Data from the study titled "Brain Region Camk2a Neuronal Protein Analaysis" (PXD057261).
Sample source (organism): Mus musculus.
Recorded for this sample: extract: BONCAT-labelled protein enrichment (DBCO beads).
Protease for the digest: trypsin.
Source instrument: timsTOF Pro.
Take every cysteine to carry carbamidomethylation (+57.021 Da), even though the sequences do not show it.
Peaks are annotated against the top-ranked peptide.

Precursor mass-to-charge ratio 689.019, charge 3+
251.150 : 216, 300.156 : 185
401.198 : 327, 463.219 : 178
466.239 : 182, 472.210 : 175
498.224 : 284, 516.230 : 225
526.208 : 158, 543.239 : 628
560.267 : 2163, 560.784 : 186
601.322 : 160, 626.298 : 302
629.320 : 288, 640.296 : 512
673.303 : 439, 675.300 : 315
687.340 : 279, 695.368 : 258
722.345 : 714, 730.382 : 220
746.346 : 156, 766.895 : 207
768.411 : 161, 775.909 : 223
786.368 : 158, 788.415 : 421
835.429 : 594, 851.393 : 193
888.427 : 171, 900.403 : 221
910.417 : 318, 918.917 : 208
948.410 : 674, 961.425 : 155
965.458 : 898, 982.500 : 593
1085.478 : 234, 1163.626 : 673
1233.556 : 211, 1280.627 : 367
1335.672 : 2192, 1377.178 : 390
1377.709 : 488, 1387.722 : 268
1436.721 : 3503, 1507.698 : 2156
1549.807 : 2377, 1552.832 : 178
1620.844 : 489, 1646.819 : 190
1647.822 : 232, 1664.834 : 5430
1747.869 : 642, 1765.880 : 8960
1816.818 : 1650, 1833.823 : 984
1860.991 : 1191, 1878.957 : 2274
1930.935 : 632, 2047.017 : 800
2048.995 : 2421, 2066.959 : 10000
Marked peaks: b3 at 300.156; b4 at 401.198; b5-H2O at 498.224; b5 at 516.230; a6 at 601.322; b6 at 629.320; y14-NH3++ at 766.895; y10 at 1163.626; y12 at 1335.672; y13 at 1436.721; y14 at 1549.807; y15-H2O at 1646.819; y15-NH3 at 1647.822; y15 at 1664.834; y16-H2O at 1747.869; y16 at 1765.880; y17 at 1878.957
Top hit: DALTDLTGDAERLPVEGHR (0.90)
Elemental formula: C86H141N27O32 | Monoisotopic mass: 2064.0236 Da | Bond coverage: 7 of 18 | Protein's organism: Mus musculus | Residues whose order the peaks leave open: D1-A2, G8-D9, A10-R19
Likely interfering peptide: HLNEIDLFHCIDPNDSK (3+), giving b2 at 251.150; y5 at 560.267; b6 at 722.345; b7 at 835.429; y8 at 948.410; b8 at 982.500; b12 at 1507.698; y15 at 1816.818; b15 at 1833.823